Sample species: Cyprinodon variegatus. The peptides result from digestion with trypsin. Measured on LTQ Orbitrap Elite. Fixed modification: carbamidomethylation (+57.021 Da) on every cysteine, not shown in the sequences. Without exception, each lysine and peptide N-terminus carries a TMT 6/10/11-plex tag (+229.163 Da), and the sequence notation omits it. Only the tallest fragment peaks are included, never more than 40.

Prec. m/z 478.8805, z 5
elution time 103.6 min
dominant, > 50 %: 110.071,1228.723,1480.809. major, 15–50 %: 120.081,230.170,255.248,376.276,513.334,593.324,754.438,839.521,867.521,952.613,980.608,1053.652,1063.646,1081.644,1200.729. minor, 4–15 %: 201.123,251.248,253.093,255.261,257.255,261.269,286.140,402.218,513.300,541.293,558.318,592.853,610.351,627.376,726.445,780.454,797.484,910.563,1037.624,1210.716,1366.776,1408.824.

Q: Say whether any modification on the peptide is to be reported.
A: No, nothing to report.

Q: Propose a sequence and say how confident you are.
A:
* GDRPVILTFHDIGLNHK, 0.99

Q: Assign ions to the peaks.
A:
- 110.071: immonium H
- 120.081: immonium F
- 230.170: whole tag
- 253.093: internal-HD
- 286.140: internal-DIG
- 376.276: y1
- 402.218: b2
- 513.300: y7++
- 513.334: y2
- 541.293: b3-NH3
- 558.318: b3
- 610.351: y3-NH3
- 627.376: y3
- 726.445: a5
- 754.438: b5
- 780.454: y5-NH3
- 797.484: y5
- 867.521: b6
- 910.563: y6
- 952.613: a7
- 980.608: b7
- 1063.646: b8-H2O
- 1200.729: a9
- 1210.716: b9-H2O
- 1228.723: b9
- 1480.809: b11

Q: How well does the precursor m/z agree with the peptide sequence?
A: Theory gives m/z 478.8800; the error is then +1.1 ppm.